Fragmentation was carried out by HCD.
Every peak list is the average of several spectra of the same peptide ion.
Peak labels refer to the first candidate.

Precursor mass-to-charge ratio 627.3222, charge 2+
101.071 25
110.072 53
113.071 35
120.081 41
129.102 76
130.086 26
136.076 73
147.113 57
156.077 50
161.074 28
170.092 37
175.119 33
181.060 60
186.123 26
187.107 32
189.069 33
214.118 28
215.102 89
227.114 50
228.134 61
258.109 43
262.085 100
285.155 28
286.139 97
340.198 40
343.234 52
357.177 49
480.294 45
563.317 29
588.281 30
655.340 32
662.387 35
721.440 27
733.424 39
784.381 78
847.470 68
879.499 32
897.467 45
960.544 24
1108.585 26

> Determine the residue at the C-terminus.
It is histidine (H).

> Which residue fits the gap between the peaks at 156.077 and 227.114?
The residue mass of alanine (A) is 71.037, which matches the gap of 71.037.

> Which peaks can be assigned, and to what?
110.07 (Imm-H), 156.08 (y1), 187.11 (a2), 215.10 (b2), 227.11 (y2), 258.11 (internal-DAA), 286.14 (b3), 340.20 (y3), 357.18 (b4), 655.34 (y6), 784.38 (y7), 897.47 (y8)

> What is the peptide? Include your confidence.
VDAAIEESVIAH
Assignment confidence: near certain

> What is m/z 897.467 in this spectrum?
m/z: 897.467 | Ion: y8 | Description: the last 8 residues (IEESVIAH), charge 1+

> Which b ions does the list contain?
b2, b3 and b4.